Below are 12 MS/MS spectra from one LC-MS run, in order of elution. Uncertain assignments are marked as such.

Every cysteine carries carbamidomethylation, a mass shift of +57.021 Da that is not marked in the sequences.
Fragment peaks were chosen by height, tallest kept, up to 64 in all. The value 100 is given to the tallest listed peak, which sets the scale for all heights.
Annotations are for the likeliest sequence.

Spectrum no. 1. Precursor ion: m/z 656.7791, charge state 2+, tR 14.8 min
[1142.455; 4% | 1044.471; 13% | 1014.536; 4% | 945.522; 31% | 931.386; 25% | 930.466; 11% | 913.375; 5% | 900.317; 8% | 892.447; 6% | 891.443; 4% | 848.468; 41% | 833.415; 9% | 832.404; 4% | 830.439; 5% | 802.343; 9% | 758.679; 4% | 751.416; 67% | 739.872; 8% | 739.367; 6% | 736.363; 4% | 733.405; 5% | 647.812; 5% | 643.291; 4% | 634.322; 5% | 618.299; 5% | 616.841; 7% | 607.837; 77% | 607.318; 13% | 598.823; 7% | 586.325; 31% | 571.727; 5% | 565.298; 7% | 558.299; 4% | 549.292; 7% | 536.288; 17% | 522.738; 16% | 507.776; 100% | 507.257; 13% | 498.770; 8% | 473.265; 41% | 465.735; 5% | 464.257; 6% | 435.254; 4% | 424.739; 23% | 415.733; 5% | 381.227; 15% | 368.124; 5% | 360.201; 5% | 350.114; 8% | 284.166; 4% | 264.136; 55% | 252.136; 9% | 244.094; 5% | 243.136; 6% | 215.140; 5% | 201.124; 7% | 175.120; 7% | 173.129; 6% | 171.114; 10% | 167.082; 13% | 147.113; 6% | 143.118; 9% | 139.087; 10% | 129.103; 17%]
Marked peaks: 175.120: y1 +R, 360.201: y3 +QG, 900.317: y7, 1142.455: y9 +IE, 571.727: y9²⁺, 171.114: b2 +AV, 802.343: y7-H3PO4, 931.386: y8-H3PO4, 1044.471: y9-H3PO4, 522.738: y9-H3PO4²⁺, 143.118: a2
Plausible peptides:
- AVIES[Phospho]DEEQGR (confidence 90%)
Monoisotopic mass: 1311.5344 Da
Share of listed intensity explained: 13%
Cleavages seen: 4 of 10
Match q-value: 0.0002
Taxon: Mus musculus
Neutral mass: 1311.544 Da

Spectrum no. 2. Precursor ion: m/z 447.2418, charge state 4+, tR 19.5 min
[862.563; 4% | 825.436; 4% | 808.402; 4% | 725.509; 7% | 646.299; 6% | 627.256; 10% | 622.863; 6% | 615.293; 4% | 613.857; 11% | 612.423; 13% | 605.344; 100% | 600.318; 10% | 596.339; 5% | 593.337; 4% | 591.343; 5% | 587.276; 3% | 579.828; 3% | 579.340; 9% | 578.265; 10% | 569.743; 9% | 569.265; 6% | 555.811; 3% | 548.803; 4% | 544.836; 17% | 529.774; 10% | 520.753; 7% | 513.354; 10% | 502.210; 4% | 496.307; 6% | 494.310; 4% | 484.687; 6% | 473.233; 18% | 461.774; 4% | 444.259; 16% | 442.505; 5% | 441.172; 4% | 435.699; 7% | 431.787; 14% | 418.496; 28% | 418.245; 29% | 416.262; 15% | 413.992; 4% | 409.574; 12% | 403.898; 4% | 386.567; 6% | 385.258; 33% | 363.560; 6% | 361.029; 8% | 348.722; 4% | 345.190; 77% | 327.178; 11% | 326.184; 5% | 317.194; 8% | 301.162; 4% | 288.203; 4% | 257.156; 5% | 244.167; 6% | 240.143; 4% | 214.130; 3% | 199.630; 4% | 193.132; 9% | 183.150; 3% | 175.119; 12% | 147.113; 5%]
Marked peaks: 175.119: y1 +R, 288.203: y2 +L, 385.258: y3 +P, 193.132: y3²⁺, 513.354: y4 +K, 612.423: y5 +V, 725.509: y6 +L, 862.563: y7 +H, 431.787: y7²⁺, 496.307: y8²⁺ +E, 544.836: y9²⁺ +P, 363.560: y9³⁺, 345.190: b3 +RTS, 444.259: b4 +V, 579.340: y10-H3PO4²⁺, 622.863: y11-H3PO4²⁺, 240.143: b2-H2O, 327.178: b3-H2O, 600.318: b6-H3PO4, 317.194: a3, 416.262: a4
Plausible peptides:
- RTSVSS[Phospho]PEHLVKPLR (confidence 90%)
- RTSVS[Phospho]SPEHLVKPLR (confidence 10%)
Monoisotopic mass: 1784.9298 Da
Share of listed intensity explained: 43%
Cleavages seen: 11 of 14
Taxon: Mus musculus
Neutral mass: 1784.938 Da

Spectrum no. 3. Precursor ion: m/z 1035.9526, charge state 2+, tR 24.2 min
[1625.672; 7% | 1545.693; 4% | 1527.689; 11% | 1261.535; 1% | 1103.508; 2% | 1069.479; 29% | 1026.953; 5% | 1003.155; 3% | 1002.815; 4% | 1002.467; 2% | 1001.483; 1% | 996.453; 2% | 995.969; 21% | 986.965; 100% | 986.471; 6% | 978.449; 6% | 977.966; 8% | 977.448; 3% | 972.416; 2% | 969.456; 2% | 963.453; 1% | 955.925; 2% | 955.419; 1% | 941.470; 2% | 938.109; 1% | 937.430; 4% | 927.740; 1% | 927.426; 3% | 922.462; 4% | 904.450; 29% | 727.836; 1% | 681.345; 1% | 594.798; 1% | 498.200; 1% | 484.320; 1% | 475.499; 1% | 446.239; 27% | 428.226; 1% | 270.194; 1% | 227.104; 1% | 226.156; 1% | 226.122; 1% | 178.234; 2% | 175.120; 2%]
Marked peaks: 175.120: y1 +R, 446.239: y4 +PSS, 972.416: y9, 1069.479: y10 +P, 270.194: b2 +RL, 1625.672: b15, 428.226: y4-H2O, 904.450: b9-H3PO4, 1527.689: b15-H3PO4, 986.965: precursor-H3PO4²⁺, 1026.953: precursor-H2O²⁺
Plausible peptides:
- RLPGPCPGS[Phospho]PPPCGDPSSR (confidence 90%)
Monoisotopic mass: 2069.8812 Da
Share of listed intensity explained: 69%
Cleavages seen: 5 of 18
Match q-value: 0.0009
Taxon: Mus musculus
Neutral mass: 2069.891 Da

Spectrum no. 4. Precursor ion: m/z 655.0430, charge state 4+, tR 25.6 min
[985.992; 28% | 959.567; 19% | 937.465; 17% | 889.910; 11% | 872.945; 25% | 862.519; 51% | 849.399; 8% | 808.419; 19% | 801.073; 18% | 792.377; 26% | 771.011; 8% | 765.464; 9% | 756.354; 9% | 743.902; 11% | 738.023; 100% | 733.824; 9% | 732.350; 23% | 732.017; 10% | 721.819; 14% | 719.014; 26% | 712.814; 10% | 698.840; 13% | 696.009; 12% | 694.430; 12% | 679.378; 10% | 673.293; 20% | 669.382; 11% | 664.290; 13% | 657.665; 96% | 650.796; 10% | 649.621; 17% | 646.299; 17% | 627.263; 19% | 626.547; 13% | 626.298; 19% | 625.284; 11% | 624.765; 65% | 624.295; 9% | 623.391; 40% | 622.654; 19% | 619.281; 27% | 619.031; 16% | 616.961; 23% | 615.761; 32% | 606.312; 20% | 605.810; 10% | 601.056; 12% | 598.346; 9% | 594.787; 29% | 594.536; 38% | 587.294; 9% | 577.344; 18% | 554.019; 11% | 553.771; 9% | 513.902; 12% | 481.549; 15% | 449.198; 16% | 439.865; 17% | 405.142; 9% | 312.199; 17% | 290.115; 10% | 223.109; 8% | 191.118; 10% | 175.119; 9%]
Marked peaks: 175.119: y1 +R, 598.346: y5, 669.382: y6 +A, 679.378: y11²⁺, 743.902: y12²⁺ +E, 808.419: y13²⁺ +E, 872.945: y14²⁺ +E, 937.465: y15²⁺ +E, 985.992: y16²⁺ +P, 657.665: y16³⁺, 696.009: y17³⁺ +D, 290.115: b3-H3PO4
Plausible peptides:
- GS[Phospho]YGSDPEEEEYRQQLAAHSKR (confidence 65%)
- GSYGS[Phospho]DPEEEEYRQQLAAHSKR (confidence 25%)
- GSY[Phospho]GSDPEEEEYRQQLAAHSKR (confidence 10%)
Taxon: Mus musculus
Neutral mass: 2616.143 Da

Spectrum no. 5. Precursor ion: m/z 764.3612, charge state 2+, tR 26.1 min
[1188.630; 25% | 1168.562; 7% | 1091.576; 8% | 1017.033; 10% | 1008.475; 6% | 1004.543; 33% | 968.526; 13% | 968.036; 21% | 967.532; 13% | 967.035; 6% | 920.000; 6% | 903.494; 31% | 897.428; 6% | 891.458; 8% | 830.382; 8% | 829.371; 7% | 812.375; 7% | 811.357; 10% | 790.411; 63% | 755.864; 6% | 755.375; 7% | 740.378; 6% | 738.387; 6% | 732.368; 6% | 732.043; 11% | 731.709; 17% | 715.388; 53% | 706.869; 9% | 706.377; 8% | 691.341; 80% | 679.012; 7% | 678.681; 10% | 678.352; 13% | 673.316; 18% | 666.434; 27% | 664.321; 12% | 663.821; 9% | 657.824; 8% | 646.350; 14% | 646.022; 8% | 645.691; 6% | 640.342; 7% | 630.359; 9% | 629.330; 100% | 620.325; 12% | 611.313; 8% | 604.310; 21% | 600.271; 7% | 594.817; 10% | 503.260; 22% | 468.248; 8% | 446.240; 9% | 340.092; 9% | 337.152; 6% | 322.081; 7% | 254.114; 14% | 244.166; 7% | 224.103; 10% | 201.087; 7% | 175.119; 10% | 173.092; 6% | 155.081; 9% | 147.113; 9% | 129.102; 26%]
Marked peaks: 175.119: y1 +R, 446.240: y4 +PSS, 503.260: y5 +G, 604.310: y6 +T, 691.341: y7 +S, 790.411: y8 +V, 903.494: y9 +L, 1004.543: y10 +T, 1091.576: y11 +S, 1188.630: y12 +P, 594.817: y12²⁺, 173.092: b2 +AT, 340.092: b3 +S[Phospho], 629.330: y13-H3PO4²⁺, 155.081: b2-H2O, 322.081: b3-H2O
Plausible peptides:
- ATS[Phospho]PSTLVSTGPSSR (confidence 99%)
Monoisotopic mass: 1526.6978 Da
Share of listed intensity explained: 46%
Cleavages seen: 11 of 14
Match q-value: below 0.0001
Taxon: Mus musculus
Neutral mass: 1526.708 Da

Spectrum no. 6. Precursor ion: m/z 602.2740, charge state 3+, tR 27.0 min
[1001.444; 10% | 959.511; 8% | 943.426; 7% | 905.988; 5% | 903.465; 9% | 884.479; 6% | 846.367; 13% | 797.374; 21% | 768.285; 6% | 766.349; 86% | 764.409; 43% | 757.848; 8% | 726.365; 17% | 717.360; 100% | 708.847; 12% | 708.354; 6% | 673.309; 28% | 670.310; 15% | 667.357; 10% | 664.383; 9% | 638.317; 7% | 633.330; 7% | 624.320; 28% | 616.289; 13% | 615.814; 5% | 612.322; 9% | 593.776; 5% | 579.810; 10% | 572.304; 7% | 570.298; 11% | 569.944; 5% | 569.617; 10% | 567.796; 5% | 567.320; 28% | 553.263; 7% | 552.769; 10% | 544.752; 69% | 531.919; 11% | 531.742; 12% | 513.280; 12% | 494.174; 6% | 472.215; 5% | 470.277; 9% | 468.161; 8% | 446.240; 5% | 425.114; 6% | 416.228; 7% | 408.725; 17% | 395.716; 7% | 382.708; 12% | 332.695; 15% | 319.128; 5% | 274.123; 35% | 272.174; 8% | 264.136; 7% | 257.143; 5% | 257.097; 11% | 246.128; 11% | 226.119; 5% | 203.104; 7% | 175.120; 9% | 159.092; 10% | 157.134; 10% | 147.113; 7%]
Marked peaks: 175.120: y1 +R, 416.228: y4 +PGS, 513.280: y5 +P, 257.143: y5²⁺, 570.298: y6 +G, 667.357: y7 +P, 764.409: y8 +P, 382.708: y8²⁺, 616.289: y12²⁺, 673.309: y13²⁺ +N, 766.349: y14²⁺ +W, 846.367: y15²⁺ +C, 274.123: b2 +LC, 624.320: y13-H3PO4²⁺, 717.360: y14-H3PO4²⁺, 797.374: y15-H3PO4²⁺, 943.426: b8-H3PO4, 472.215: b8-H3PO4²⁺, 246.128: a2, 569.617: precursor-H3PO4³⁺, 446.240: internal-PPGPP, 468.161: internal-GSRS[Phospho], 159.092: imm(W)
Plausible peptides:
- LCWNGSRS[Phospho]PPGPPGSR (confidence 70%)
- LCWNGS[Phospho]RSPPGPPGSR (confidence 30%)
Taxon: Mus musculus
Neutral mass: 1803.800 Da

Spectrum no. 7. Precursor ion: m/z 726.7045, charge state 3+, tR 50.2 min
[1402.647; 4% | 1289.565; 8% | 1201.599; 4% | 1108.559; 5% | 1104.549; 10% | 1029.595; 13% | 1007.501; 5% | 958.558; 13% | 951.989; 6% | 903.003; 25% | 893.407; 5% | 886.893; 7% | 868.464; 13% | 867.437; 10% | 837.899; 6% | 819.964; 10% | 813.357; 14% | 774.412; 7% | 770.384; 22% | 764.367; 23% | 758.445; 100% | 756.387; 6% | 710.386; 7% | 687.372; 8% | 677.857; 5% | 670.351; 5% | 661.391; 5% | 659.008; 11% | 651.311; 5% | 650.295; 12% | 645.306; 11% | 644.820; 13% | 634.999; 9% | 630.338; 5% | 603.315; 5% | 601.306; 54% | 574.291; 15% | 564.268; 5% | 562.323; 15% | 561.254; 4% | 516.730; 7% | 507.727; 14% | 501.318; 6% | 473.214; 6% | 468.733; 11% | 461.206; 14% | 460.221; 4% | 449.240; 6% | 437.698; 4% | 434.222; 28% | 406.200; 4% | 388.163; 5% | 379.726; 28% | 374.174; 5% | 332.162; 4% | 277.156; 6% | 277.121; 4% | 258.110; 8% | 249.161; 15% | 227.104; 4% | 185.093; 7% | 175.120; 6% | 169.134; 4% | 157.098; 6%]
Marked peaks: 449.240: y5, 562.323: y6 +L, 661.391: y7 +V, 758.445: y8 +P, 379.726: y8²⁺, 958.558: y10 +SI, 1029.595: y11 +A, 819.964: y16²⁺, 951.989: y18²⁺ +PS[Phospho], 634.999: y18³⁺, 903.003: y18-H3PO4²⁺, 258.110: b3-H2O, 1289.565: b12-H2O, 1402.647: b13-H2O, 1007.501: b20-H2O²⁺
Plausible peptides:
- SSTPS[Phospho]PERQVASIPVLSGGTK (confidence 90%)
Monoisotopic mass: 2177.0729 Da
Share of listed intensity explained: 35%
Cleavages seen: 8 of 20
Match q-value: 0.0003
Taxon: Mus musculus
Neutral mass: 2177.092 Da

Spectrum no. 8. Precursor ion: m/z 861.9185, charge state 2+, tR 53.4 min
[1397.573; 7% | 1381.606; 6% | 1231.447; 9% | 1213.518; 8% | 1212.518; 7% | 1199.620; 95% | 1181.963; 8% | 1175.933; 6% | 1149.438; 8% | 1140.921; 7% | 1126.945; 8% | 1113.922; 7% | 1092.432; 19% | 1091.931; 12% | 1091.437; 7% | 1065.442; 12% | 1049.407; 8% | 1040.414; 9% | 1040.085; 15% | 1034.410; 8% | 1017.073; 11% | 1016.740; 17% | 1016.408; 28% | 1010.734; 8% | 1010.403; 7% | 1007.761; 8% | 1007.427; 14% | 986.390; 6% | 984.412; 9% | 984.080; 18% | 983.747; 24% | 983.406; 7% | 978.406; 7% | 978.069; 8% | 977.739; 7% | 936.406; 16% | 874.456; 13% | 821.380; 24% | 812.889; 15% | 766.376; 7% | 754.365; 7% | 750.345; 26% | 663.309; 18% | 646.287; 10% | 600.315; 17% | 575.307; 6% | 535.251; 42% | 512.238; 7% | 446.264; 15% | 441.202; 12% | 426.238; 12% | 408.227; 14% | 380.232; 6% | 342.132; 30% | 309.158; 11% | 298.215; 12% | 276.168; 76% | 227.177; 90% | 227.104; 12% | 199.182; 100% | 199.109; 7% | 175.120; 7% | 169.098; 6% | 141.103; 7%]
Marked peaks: 446.264: y4, 575.307: y5 +E, 874.456: y8 +AEV, 1199.620: y11 +PEV, 600.315: y11²⁺, 426.238: b5-H3PO4
Plausible peptides:
- GLSS[Phospho]VPEVAEVEPTTK (confidence 60%)
- GLS[Phospho]SVPEVAEVEPTTK (confidence 30%)
Taxon: Mus musculus
Neutral mass: 1721.822 Da

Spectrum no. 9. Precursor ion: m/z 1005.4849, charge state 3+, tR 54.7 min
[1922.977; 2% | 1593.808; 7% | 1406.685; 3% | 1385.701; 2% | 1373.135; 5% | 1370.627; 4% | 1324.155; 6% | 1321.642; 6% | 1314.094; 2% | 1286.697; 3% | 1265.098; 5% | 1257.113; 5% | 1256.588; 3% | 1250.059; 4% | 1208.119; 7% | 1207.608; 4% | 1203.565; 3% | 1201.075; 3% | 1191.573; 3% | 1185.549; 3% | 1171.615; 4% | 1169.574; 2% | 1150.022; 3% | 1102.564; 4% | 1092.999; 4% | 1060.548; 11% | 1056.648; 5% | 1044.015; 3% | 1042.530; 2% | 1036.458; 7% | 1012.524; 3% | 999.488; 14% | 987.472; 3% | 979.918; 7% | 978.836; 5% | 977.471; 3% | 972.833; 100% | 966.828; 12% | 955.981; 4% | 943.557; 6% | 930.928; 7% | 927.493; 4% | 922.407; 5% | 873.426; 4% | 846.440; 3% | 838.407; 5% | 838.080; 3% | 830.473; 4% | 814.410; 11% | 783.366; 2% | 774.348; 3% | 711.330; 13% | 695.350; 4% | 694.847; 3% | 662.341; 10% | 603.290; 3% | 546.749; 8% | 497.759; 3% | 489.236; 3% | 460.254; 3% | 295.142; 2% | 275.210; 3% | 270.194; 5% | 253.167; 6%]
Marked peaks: 275.210: y2 +KK, 830.473: y7, 943.557: y8 +L, 1056.648: y9 +I, 1286.697: y11 +DD, 1593.808: y14 +GSY, 1922.977: y17 +LTD, 1373.135: y24²⁺, 270.194: b2 +LR, 977.471: b8, 489.236: b8²⁺, 546.749: b9²⁺ +D, 603.290: b10²⁺ +L, 711.330: b12²⁺ +TD, 783.366: b14²⁺ +GS, 922.407: b16²⁺ +YD, 979.918: b17²⁺ +D, 1036.458: b18²⁺ +I, 1092.999: b19²⁺ +L, 1150.022: b20²⁺ +N, 1185.549: b21²⁺ +A, 1250.059: b22²⁺ +E, 1314.094: b23²⁺ +Q, 1370.627: b24²⁺ +L, 1324.155: y24-H3PO4²⁺, 253.167: b2-NH3, 497.759: b9-H3PO4²⁺, 662.341: b12-H3PO4²⁺, 774.348: b14-H2O²⁺, 873.426: b16-H3PO4²⁺, 930.928: b17-H3PO4²⁺, 987.472: b18-H3PO4²⁺, 1044.015: b19-H3PO4²⁺, 1201.075: b22-H3PO4²⁺, 1265.098: b23-H3PO4²⁺, 1321.642: b24-H3PO4²⁺, 1385.701: b25-H3PO4²⁺, 972.833: precursor-H3PO4³⁺, 999.488: precursor-H2O³⁺
Plausible peptides:
- LRPS[Phospho]RSAEDLTDGSYDDILNAEQLKK (confidence 50%)
- LRPSRS[Phospho]AEDLTDGSYDDILNAEQLKK (confidence 40%)
Taxon: Mus musculus
Neutral mass: 3013.433 Da

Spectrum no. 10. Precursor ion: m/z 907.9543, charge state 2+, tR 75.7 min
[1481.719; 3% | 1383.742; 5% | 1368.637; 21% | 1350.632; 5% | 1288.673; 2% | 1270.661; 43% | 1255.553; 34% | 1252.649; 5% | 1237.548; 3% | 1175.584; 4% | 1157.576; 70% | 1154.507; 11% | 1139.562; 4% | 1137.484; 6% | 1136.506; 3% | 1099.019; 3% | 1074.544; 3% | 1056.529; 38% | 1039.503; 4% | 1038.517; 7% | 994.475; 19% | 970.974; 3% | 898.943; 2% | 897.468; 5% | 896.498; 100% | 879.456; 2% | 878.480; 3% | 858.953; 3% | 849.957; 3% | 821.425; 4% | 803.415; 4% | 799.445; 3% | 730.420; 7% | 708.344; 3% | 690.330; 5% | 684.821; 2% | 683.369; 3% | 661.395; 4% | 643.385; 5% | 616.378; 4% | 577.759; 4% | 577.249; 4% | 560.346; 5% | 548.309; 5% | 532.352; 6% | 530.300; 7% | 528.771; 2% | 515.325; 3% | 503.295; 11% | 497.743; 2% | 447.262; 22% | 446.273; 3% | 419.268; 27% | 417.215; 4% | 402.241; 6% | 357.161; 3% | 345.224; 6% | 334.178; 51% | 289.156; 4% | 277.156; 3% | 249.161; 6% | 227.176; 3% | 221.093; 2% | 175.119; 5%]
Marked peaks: 175.119: y1 +R, 345.224: y3 +GL, 446.273: y4 +T, 503.295: y5 +G, 616.378: y6 +L, 730.420: y7 +N, 994.475: y9 +PS[Phospho], 497.743: y9²⁺, 1154.507: y10 +C, 577.759: y10²⁺, 1255.553: y11 +T, 1368.637: y12 +L, 684.821: y12²⁺, 1481.719: y13 +I, 334.178: b3 +LGY, 447.262: b4 +I, 560.346: b5 +L, 661.395: b6 +T, 821.425: b7 +C, 799.445: y8-H3PO4, 896.498: y9-H3PO4, 1056.529: y10-H3PO4, 1136.506: y10-H2O, 1137.484: y10-NH3, 528.771: y10-H3PO4²⁺, 1157.576: y11-H3PO4, 1237.548: y11-H2O, 1270.661: y12-H3PO4, 1350.632: y12-H2O, 1383.742: y13-H3PO4, 643.385: b6-H2O, 803.415: b7-H2O, 419.268: a4, 532.352: a5, 858.953: precursor-H3PO4²⁺, 898.943: precursor-H2O²⁺, 221.093: internal-GY, 227.176: internal-IL, 249.161: internal-YI-CO, 277.156: internal-YI
Plausible peptides:
- LGYILTCPS[Phospho]NLGTGLR (confidence 99%)
Monoisotopic mass: 1813.8798 Da
Share of listed intensity explained: 86%
Cleavages seen: 11 of 15
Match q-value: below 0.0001
Neutral mass: 1813.894 Da

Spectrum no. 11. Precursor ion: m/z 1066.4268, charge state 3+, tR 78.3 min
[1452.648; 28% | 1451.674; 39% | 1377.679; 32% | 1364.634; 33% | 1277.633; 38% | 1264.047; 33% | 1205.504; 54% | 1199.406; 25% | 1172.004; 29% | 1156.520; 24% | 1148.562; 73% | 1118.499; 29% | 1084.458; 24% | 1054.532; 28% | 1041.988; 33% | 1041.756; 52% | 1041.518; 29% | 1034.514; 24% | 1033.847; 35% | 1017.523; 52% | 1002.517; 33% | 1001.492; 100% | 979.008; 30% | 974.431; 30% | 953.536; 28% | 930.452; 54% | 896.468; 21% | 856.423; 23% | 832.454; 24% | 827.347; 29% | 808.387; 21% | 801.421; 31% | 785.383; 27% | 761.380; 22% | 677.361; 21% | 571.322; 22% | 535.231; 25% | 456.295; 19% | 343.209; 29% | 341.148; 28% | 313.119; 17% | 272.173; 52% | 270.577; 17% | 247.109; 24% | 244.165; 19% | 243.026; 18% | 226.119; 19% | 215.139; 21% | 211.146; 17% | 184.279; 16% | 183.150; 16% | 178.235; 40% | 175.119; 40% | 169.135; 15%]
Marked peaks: 175.119: y1 +R, 272.173: y2 +P, 343.209: y3 +A, 456.295: y4 +I, 571.322: y5 +D, 801.421: y7 +TE, 930.452: y8 +E, 1001.492: y9 +A, 1148.562: y10 +F, 1364.634: y12 +SE, 1451.674: y13 +S
Plausible peptides:
- TDSTHS[Phospho]SNES[Phospho]EYTFSSEFAETEDIAPR (confidence 5%)
- TDSTHSS[Phospho]NES[Phospho]EYTFSSEFAETEDIAPR (confidence 5%)
- TDS[Phospho]THS[Phospho]SNESEYTFSSEFAETEDIAPR (confidence 5%)
- TDSTHS[Phospho]S[Phospho]NESEYTFSSEFAETEDIAPR (confidence 5%)
- none of these (confidence 80%)
Neutral mass: 3196.259 Da

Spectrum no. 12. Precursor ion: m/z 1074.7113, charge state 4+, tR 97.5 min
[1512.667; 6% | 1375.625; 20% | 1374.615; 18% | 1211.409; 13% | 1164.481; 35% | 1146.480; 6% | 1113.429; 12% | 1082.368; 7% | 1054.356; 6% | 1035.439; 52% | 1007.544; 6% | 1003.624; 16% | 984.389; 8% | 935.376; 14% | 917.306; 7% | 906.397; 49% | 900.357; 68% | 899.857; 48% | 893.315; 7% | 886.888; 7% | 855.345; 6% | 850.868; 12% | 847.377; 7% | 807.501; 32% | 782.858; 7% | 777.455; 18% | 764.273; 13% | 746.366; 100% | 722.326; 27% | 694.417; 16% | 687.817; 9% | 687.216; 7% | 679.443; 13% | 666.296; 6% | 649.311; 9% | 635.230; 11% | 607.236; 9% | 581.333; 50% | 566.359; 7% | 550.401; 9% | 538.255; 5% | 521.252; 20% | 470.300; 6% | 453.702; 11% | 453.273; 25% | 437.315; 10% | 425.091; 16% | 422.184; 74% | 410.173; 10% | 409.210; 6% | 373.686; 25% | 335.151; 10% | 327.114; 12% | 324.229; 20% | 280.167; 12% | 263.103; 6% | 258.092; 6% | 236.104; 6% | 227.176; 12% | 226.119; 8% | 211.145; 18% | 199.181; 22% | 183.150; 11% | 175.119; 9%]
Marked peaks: 175.119: y1 +R, 335.151: y2 +C, 422.184: y3 +S, 521.252: y4 +V, 649.311: y5 +Q, 746.366: y6 +P, 373.686: y6²⁺, 906.397: y7 +C, 453.702: y7²⁺, 1035.439: y8 +E, 1164.481: y9 +E, 1374.615: y11 +PL, 687.817: y11²⁺, 899.857: y14²⁺ +PCS[Phospho], 935.376: y15²⁺ +A, 227.176: b2 +LI, 324.229: b3 +P, 437.315: b4 +L, 550.401: b5 +L, 679.443: b6 +E, 807.501: b7 +Q, 1003.624: b9 +PV, 1146.480: y9-H2O, 722.326: y12-H3PO4²⁺, 850.868: y14-H3PO4²⁺, 199.181: a2, 183.150: internal-IP-CO, 211.145: internal-IP, 226.119: internal-QP, 258.092: internal-PC, 263.103: internal-FD, 410.173: internal-FFD, 425.091: internal-PCS[Phospho], 453.273: internal-PLLE, 581.333: internal-PLLEQ, 635.230: internal-PCS[Phospho]PL, 764.273: internal-PCS[Phospho]PLE, 900.357: y14²⁺ M+1, 1375.625: y11 M+1
Plausible peptides:
- LIPLLEQPVTEDDS[Phospho]EEEFFDAPCS[Phospho]PLEECPQVSCR (confidence 75%)
- LIPLLEQPVT[Phospho]EDDSEEEFFDAPCS[Phospho]PLEECPQVSCR (confidence 20%)
Taxon: Mus musculus
Neutral mass: 4294.816 Da

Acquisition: The analysed material came from Mus musculus. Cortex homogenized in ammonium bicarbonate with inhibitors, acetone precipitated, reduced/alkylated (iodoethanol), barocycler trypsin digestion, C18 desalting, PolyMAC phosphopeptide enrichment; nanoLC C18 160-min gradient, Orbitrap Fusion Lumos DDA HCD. Recorded for this sample: strain: C57; material: sensorimotor cortex homogenate; treatment: alpha-synuclein preformed fibrils; time: 3 months post-injection; extract: phosphopeptide enrichment (PolyMAC). The proteins had been digested by trypsin. Instrument: Orbitrap Fusion Lumos; fragmentation: HCD.